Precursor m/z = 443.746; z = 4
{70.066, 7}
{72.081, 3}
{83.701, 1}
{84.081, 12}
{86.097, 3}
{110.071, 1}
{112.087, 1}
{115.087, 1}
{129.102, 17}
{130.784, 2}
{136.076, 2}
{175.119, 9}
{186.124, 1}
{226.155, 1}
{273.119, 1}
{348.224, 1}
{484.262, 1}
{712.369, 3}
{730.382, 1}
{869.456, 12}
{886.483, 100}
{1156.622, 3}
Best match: NQFLVQRGIHDAFVK
Probability correct: 0.30
Annotated peaks: 72.081 imm(V), 84.081 imm(K-NH3), 86.097 imm(L/I), 110.071 imm(H), 112.087 imm(R-NH3), 129.102 y1-H2O, 712.369 b6-H2O, 730.382 b6, 869.456 b7-NH3, 886.483 b7

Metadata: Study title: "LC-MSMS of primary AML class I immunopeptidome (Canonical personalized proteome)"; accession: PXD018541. Source organism: Homo sapiens. Sample conditions: material: leukemic blasts; clinical group: acute myeloid leukemia; extract: MHC class I peptides. The workflow contained no protease digestion step. Tandem mass spectra were obtained on Q Exactive HF.